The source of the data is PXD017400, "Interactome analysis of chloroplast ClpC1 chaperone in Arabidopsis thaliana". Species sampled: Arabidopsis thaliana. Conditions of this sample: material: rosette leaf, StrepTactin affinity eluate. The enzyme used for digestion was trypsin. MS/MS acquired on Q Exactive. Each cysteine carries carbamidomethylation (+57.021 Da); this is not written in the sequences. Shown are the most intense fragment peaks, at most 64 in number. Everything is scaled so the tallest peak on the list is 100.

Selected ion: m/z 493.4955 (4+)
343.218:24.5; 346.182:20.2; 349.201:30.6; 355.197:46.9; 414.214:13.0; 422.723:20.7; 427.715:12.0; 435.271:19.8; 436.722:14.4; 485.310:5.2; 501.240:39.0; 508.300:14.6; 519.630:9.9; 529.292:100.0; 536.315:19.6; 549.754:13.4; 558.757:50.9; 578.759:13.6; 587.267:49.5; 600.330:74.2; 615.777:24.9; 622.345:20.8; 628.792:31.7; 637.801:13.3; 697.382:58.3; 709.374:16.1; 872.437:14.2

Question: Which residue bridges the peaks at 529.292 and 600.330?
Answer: Subtraction gives 71.038, which matches the residue mass of alanine (A) (71.037).

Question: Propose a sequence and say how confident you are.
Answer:
#1 RLTHNSYEDGTPAWAPR - high

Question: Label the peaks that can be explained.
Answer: 529.292 y4 | 600.330 y5 | 697.382 y6 | 558.757 b9^2 | 587.267 b10^2 | 355.197 b6^2 | 501.240 b8^2 | 628.792 b11-H2O^2 | 622.345 b5 | 346.182 b6-H2O^2 | 709.374 b6 | 508.300 b4 | 436.722 b7^2 | 872.437 b7 | 578.759 b10-NH3^2 | 549.754 b9-H2O^2 | 637.801 b11^2 | 427.715 b7-H2O^2